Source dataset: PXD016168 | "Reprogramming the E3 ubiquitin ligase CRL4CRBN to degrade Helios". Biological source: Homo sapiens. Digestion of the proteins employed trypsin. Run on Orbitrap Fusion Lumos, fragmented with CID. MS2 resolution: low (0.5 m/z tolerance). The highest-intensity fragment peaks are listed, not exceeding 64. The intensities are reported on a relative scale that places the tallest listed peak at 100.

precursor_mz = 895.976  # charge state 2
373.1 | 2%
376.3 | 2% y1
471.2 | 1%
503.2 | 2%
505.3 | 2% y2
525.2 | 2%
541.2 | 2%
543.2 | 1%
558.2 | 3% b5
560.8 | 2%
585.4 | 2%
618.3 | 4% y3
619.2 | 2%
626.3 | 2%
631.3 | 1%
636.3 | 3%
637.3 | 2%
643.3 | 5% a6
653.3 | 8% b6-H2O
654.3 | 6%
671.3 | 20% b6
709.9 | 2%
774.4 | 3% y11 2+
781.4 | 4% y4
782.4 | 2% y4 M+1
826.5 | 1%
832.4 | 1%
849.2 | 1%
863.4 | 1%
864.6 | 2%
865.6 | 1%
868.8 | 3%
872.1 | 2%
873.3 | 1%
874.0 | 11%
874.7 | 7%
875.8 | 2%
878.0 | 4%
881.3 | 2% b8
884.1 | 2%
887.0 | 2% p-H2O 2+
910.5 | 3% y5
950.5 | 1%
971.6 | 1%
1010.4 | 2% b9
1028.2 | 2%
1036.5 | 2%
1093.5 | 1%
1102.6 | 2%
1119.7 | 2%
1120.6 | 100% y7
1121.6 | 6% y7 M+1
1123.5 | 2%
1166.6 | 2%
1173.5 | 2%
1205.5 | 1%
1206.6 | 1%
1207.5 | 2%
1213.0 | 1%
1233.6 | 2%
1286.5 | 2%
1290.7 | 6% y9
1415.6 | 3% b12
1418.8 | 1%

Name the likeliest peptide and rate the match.
NEEQGIPLEYLEK(+229.16) (confident, 99%)

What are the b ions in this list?
b5, b6, b8, b9 and b12.